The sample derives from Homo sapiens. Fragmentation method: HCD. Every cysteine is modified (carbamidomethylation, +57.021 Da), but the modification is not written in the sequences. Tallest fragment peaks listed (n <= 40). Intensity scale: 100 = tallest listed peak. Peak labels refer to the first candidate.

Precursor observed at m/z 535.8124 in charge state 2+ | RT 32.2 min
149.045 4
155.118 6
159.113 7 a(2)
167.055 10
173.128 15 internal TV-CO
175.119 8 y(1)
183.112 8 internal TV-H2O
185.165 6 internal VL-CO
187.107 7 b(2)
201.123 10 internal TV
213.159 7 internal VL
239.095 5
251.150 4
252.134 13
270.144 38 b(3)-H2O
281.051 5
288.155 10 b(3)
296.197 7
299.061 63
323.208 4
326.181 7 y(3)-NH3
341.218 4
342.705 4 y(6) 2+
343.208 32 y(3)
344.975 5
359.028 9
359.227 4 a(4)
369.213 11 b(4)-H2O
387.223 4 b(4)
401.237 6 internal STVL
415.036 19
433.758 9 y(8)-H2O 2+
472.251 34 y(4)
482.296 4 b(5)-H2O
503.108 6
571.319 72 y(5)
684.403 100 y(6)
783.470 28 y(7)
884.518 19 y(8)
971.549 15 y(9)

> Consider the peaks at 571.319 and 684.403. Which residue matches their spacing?
The match is leucine or isoleucine (L/I): gap 113.084, residue mass 113.084.

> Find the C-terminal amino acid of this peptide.
Arginine, R.

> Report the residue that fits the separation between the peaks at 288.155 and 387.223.
Gap 99.068: valine (V), residue mass 99.068.

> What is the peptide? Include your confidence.
VSTVLVEPAR
Certainty: 99%
Close rivals: -

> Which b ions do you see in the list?
b2, b3 and b4.

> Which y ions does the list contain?
y1, y3, y4, y5, y6, y7, y8 and y9.

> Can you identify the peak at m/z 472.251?
The signal at m/z 472.251 is annotated y(4): the last 4 residues (EPAR), charge 1+.